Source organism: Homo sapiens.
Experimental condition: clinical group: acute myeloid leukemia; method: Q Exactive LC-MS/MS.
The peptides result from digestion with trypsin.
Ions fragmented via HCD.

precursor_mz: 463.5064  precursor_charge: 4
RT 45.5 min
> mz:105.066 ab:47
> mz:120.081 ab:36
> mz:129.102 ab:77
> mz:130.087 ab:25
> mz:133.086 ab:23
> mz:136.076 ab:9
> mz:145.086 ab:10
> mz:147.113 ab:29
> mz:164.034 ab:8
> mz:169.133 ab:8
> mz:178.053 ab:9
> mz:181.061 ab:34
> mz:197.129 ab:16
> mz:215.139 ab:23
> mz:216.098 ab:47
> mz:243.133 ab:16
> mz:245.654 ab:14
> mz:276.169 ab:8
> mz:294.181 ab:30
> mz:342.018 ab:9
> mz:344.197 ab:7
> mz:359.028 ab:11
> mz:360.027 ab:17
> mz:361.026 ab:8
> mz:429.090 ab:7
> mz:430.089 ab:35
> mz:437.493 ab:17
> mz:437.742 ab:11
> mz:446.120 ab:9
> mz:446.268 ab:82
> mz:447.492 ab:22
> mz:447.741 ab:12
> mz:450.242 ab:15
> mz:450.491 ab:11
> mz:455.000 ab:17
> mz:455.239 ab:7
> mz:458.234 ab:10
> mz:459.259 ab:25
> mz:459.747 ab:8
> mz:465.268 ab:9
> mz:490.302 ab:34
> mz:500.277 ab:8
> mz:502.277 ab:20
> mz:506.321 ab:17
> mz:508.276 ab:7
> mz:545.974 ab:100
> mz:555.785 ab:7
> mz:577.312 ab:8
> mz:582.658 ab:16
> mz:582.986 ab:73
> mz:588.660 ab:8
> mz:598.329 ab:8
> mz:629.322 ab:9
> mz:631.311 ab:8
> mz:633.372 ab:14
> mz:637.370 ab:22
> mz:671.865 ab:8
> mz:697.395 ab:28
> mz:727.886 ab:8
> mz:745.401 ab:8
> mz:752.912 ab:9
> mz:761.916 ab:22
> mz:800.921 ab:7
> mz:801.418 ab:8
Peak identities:
| m/z | ion |
|---|---|
| 147.113 | y1+ +K |
| 294.181 | y2+ +F |
| 197.129 | y3++ +V |
| 490.302 | y4+ +P |
| 245.654 | y4++ |
| 637.370 | y5+ +F |
| 697.395 | y11++ |
| 465.268 | y11+++ |
| 761.916 | y12++ +E |
| 508.276 | y12+++ |
| 545.974 | y13+++ +L |
| 588.660 | y14+++ +Q |
| 216.098 | b2+ +SQ |
| 129.102 | y1-H2O+ |
| 130.087 | y1-NH3+ |
| 276.169 | y2-H2O+ |
| 752.912 | y12-H2O++ |
| 344.197 | internal FPV |
| 120.081 | Imm-F |
Best match: SQLEEKENKKFPVFK (99%)
Molecular formula: C85H135N21O25
Protein match: Cystatin-B (CSTB, P04080)
Observed mass: 1849.996 Da